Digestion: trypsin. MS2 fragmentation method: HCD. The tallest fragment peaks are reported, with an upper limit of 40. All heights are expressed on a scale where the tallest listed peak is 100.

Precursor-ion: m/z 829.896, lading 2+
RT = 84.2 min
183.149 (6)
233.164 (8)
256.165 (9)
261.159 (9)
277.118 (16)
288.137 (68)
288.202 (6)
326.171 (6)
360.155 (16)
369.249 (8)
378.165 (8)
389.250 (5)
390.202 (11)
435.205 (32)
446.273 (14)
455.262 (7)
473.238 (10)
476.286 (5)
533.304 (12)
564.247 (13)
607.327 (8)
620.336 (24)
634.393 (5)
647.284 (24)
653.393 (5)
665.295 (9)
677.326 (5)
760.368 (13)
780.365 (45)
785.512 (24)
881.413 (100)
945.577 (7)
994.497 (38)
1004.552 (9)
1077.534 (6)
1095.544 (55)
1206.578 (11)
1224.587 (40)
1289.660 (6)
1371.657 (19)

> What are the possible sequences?
(+43.01)-MLFETLTC(+57.02)SSGTLR
Reliability: 0.99

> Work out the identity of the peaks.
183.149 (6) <none>
233.164 (8) <int. LF-CO>
256.165 (9) <none>
261.159 (9) <int. LF>
277.118 (16) <int. FE>
288.137 (68) <b2>
288.202 (6) <y2>
326.171 (6) <none>
360.155 (16) <int. FET-H2O>
369.249 (8) <none>
378.165 (8) <int. FET>
389.250 (5) <y3>
390.202 (11) <int. LFE>
435.205 (32) <b3>
446.273 (14) <y4>
455.262 (7) <none>
473.238 (10) <none>
476.286 (5) <none>
533.304 (12) <y5>
564.247 (13) <b4>
607.327 (8) <none>
620.336 (24) <y6>
634.393 (5) <none>
647.284 (24) <b5-H2O>
653.393 (5) <none>
665.295 (9) <b5>
677.326 (5) <y12-H2O++>
760.368 (13) <b6-H2O>
780.365 (45) <y7>
785.512 (24) <none>
881.413 (100) <y8>
945.577 (7) <none>
994.497 (38) <y9>
1004.552 (9) <none>
1077.534 (6) <y10-H2O>
1095.544 (55) <y10>
1206.578 (11) <y11-H2O>
1224.587 (40) <y11>
1289.660 (6) <none>
1371.657 (19) <y12>

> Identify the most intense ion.
m/z 881.413, ion y8, the last 8 residues (TCSSGTLR), charge 1+.

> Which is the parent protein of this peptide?
NACHT, LRR and PYD domains-containing protein 2 (NLRP2, Q9NX02), residues 1001 to 1014.